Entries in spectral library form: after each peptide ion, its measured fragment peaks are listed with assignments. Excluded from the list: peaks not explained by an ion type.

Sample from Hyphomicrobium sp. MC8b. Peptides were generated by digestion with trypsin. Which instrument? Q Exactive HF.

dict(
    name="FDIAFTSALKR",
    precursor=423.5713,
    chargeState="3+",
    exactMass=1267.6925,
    peaks={120.081: (100, "imm(F)"), 157.133: (7, "internal-IA-CO"), 158.093: (1, "y1-NH3"), 175.119: (18, "y1"), 185.128: (2, "internal-IA"), 191.118: (13, "internal-AF-CO"), 201.123: (21, "internal-DI-CO"), 219.113: (2, "internal-AF"), 221.129: (2, "internal-FT-CO"), 229.118: (6, "internal-DI"), 235.108: (6, "a2"), 242.184: (1, "internal-LK"), 249.125: (1, "internal-FT"), 263.102: (5, "b2"), 286.186: (2, "y2-NH3"), 287.687: (2, "y5^2"), 338.211: (1, "y6^2"), 416.298: (2, "y3"), 487.333: (6, "y4"), 574.367: (17, "y5"), 675.415: (18, "y6"), 822.482: (10, "y7"), 893.523: (10, "y8")}
)
How sure: almost certain